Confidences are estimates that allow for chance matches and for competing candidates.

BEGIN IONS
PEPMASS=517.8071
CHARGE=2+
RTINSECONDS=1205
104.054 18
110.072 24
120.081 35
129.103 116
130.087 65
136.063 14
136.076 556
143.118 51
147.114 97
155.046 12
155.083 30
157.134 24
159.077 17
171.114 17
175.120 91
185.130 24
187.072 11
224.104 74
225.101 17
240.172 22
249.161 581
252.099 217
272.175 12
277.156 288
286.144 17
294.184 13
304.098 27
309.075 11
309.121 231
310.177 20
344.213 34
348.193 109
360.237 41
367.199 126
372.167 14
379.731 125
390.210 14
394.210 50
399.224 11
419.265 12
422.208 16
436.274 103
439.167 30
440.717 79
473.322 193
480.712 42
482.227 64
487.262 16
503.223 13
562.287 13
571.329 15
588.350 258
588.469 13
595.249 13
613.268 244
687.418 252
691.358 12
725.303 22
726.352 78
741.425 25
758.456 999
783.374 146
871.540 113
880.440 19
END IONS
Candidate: YLAVDLGKR (prob. 99%)
Mods: none
Formula: C47H79N13O13
Share of listed intensity explained: 65%
Backbone bonds with an ion: 7 of 8
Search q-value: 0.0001
Protein match: Enoyl-[acyl-carrier-protein] reductase [NADH] (C3Y92_12170, A0A4P6HMS4)
Position in protein: 170-178
Measured neutral mass: 1033.600 Da
Order taken from the database: G7-K8
What each peak is: y1 +R = 175.120; y3 +GK = 360.237; y4 +L = 473.322; y5 +D = 588.350; y6 +V = 687.418; y6++ = 344.213; y7 +A = 758.456; y7++ = 379.731; y8 +L = 871.540; y8++ = 436.274; b2 +YL = 277.156; b3 +A = 348.193; b5 +VD = 562.287; y7-NH3 = 741.425; a2 = 249.161; internal AV-CO = 143.118; internal LA-CO = 157.134; internal AV = 171.114; internal LA = 185.130; internal AVD = 286.144; internal LAVD = 399.224; imm(Y) = 136.076

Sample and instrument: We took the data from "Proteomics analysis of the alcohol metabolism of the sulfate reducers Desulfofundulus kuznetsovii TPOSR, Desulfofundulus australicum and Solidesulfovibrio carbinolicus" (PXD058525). The proteins underwent trypsin digestion. Instrument: Orbitrap Exploris 480 (fragmentation by HCD).